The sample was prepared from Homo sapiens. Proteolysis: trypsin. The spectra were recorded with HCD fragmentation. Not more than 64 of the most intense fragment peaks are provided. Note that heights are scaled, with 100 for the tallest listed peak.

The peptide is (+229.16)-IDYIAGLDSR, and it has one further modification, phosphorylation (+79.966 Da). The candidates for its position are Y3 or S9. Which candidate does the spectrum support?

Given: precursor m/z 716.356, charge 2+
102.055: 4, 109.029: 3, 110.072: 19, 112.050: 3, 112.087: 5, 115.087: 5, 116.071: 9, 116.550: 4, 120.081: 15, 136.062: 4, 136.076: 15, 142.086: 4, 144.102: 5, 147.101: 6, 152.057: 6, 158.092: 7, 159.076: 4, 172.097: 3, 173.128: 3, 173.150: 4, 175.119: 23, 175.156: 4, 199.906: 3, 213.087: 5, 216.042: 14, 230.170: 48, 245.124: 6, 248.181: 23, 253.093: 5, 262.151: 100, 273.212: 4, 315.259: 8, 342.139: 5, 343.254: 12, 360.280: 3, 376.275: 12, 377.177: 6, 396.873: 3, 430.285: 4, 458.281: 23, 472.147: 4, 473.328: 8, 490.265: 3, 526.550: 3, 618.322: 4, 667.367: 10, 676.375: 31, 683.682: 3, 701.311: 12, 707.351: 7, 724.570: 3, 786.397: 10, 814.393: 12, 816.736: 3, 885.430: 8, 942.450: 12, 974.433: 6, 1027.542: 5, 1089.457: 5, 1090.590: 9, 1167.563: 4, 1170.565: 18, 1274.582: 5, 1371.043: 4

The modification lies on Y3, hence (+229.16)-IDY(+79.97)IAGLDSR. The evidence from y2 at 262.151, b3 at 701.311 and b8 at 1170.565 fits Y3 and not S9.

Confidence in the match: very strong
Fragment ions: 175.119 = y1 | 262.151 = y2 | 377.177 = y3 | 490.265 = y4 | 618.322 = y6 | 974.433 = y8 | 1089.457 = y9 | 343.254 = b1 | 458.281 = b2 | 701.311 = b3 | 814.393 = b4 | 885.430 = b5 | 942.450 = b6 | 1170.565 = b8 | 158.092 = y1-NH3 | 245.124 = y2-NH3 | 315.259 = a1 | 430.285 = a2 | 786.397 = a4 | 667.367 = precursor-H3PO4++ | 707.351 = precursor-H2O++ | 472.147 = internal DY(+79.97)I | 112.087 = Imm-R-NH3 | 136.076 = Imm-Y | 216.042 = Imm-Y(ph) | 230.170 = intact tag